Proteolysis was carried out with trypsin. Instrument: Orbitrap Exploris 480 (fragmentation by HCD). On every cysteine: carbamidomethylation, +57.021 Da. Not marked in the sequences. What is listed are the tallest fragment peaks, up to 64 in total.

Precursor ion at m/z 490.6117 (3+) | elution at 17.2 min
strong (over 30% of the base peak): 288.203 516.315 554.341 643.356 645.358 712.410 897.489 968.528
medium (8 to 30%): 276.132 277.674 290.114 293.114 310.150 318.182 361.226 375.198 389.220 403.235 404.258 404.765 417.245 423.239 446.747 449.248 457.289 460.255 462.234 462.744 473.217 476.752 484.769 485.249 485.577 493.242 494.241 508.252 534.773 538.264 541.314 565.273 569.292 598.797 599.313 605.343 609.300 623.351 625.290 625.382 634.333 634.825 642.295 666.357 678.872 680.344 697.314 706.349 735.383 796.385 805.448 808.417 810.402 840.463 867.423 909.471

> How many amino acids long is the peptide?
Residue count: 15.

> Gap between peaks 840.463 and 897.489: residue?
Measured gap 57.026 versus residue mass 57.021: a match to glycine (G).

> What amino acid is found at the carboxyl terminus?
R, that is, arginine.

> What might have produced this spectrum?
{"IAGFIAGQSAPPGKR": "confident"}

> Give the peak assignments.
277.674 = y5(2+) | 318.182 = internal GFI | 361.226 = a4 | 389.220 = b4 | 449.248 = y9(2+) | 457.289 = y4 | 484.769 = y10(2+) | 541.314 = y11(2+) | 554.341 = y5 | 625.382 = y6 | 643.356 = y13(2+) | 678.872 = y14(2+) | 712.410 = y7 | 840.463 = y8 | 897.489 = y9 | 968.528 = y10

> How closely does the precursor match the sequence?
The calculated value is m/z 490.6123, and the resulting error is -1.2 ppm.

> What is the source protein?
Succinate--CoA ligase [ADP-forming] subunit alpha (sucD, Q1D6I8), residues 233 to 247.